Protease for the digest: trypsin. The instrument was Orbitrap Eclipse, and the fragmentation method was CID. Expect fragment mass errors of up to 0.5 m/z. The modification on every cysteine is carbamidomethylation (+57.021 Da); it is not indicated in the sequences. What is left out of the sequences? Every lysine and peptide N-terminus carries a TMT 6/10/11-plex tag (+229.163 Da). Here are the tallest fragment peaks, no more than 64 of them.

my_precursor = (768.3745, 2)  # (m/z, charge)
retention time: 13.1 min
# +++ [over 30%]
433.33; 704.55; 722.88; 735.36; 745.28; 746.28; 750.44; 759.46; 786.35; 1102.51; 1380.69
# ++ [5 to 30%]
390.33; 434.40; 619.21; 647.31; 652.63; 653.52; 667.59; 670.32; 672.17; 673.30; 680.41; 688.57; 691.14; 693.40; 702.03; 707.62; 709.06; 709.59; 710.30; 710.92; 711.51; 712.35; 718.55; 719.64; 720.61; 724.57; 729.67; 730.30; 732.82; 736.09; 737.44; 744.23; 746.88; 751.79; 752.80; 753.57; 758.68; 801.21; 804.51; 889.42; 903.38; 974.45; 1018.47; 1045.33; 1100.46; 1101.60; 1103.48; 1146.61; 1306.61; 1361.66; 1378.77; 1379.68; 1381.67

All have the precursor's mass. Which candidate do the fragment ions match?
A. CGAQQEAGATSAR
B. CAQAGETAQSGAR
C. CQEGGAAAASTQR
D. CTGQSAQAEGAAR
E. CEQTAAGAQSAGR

C
Number of matched b and y ions: 8 for A, 4 for B, 10 for C, 5 for D and 6 for E.

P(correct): 0.99
Peak labels: parent-18^2 at 759.46, y7 at 704.55, y10 at 889.42, b3 at 647.31, b1 at 390.33, b8 at 974.45, y12 at 1146.61, y11 at 1018.47, b12 at 1361.66, b7 at 903.38